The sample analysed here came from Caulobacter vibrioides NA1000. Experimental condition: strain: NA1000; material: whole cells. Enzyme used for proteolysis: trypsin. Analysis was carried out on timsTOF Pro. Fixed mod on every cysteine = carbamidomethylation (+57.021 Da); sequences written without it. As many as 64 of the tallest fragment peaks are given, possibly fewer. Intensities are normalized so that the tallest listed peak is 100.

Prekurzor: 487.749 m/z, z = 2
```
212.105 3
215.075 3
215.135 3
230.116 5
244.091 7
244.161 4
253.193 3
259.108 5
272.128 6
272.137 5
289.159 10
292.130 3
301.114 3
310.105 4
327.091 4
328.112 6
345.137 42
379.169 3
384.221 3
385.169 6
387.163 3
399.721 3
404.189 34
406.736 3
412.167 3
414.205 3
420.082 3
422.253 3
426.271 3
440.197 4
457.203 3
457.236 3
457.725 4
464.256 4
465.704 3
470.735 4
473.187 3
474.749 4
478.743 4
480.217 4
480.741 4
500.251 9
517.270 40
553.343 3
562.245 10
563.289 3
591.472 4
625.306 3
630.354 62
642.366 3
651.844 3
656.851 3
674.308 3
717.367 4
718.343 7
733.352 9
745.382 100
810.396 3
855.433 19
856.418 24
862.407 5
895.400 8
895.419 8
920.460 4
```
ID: TQDLIDNR
Estimated confidence: near certain, 99%
Next best: none
PTMs: none
Formula: C39H67N13O16
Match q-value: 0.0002
Protein: TonB dependent receptor (CCNA_02743, A0A0H3C9W4)
Residues: 272-279
Protein's organism: Caulobacter vibrioides
Specificity: one end was not made by the enzyme
Annotated peaks:
| m/z | ion |
|---|---|
| 212.105 | b2-H2O+ |
| 230.116 | b2+ |
| 244.091 | internal QD |
| 272.137 | y2-NH3+ |
| 289.159 | y2+ |
| 328.112 | b3-NH3+ |
| 345.137 | b3+ |
| 387.163 | y3-NH3+ |
| 404.189 | y3+ |
| 478.743 | p-H2O++ |
| 500.251 | y4-NH3+ |
| 517.270 | y4+ |
| 630.354 | y5+ |
| 745.382 | y6+ |
| 855.433 | y7-H2O+ |
| 856.418 | y7-NH3+ |